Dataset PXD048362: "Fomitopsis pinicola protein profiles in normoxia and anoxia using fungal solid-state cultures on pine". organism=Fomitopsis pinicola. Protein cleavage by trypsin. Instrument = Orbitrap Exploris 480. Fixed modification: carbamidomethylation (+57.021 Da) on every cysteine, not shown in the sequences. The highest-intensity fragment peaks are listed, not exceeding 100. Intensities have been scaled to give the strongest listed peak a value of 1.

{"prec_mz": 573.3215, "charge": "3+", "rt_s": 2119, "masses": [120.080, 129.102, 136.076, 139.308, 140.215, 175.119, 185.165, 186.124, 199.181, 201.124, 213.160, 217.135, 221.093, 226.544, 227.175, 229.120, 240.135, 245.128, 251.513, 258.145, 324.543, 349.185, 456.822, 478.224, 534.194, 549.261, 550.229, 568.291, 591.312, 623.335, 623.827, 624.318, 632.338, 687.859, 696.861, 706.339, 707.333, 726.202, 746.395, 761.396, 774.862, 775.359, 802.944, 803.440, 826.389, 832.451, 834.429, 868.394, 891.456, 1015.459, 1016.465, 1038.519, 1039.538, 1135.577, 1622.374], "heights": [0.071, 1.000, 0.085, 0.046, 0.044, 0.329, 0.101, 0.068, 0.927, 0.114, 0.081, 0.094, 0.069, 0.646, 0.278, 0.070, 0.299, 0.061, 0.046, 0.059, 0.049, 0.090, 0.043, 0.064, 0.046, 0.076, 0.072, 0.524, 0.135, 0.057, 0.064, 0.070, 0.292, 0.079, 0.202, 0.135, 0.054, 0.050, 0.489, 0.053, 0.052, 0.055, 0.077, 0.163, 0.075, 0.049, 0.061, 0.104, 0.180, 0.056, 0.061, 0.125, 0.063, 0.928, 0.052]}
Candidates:
#1 IIVEKPFGKDLESSR | confident, 99%
PTMs: none
Formula: C77H128N20O24
Monoisotopic mass: 1716.9410 Da
Mass error: +1.0 ppm
Bonds covered: 13 of 14
Precursor neutral mass: 1716.943 Da
Residues the ladder does not order: none
Peak identities:
120.080: immonium F
175.119: y1
185.165: int. IV-CO
186.124: int. GK
199.181: a2
201.124: int. VE-CO
213.160: int. IV
227.175: b2
229.120: int. VE
240.135: int. EK-H2O
245.128: y2-NH3
258.145: int. EK
349.185: y3
478.224: y4
568.291: y10++
591.312: y5
623.335: y11-H2O++
623.827: y11-NH3++
632.338: y11++
687.859: y12-H2O++
696.861: y12++
706.339: y6
746.395: y13++
802.944: y14++
834.429: y7
891.456: y8
1038.519: y9
1135.577: y10